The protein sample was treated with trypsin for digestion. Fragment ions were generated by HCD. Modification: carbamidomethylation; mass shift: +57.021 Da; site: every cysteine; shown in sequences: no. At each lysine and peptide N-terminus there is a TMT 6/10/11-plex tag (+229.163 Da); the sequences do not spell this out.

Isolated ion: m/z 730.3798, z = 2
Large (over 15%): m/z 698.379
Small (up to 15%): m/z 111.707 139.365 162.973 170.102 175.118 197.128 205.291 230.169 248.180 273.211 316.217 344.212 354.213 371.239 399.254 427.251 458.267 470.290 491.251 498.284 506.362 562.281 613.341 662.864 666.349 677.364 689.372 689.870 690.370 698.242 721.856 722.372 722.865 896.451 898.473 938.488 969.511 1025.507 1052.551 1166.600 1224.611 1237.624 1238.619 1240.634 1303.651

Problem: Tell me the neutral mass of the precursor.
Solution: The value is 1458.745 Da, the product of (m/z − 1.00728) and 2.

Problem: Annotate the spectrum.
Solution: [(175.118, "y1 +R"), (371.239, "y3 +PV"), (458.267, "y4 +S"), (898.473, "y8"), (969.511, "y9 +A"), (344.212, "b1 +N"), (491.251, "b2 +M[+15.9949]"), (562.281, "b3 +A"), (354.213, "y3-NH3"), (1052.551, "y10-CH4SO"), (427.251, "b2-CH4SO"), (498.284, "b3-CH4SO"), (938.488, "b7-CH4SO"), (316.217, "a1"), (698.379, "precursor-CH4SO++"), (721.856, "precursor-NH3++"), (230.169, "whole tag")]

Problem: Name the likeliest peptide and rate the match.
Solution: NM[+15.9949]APSQQSPVR
How sure: 99%

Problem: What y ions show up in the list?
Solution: y1, y3, y4, y8 and y9.

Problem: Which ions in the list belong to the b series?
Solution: b1, b2 and b3.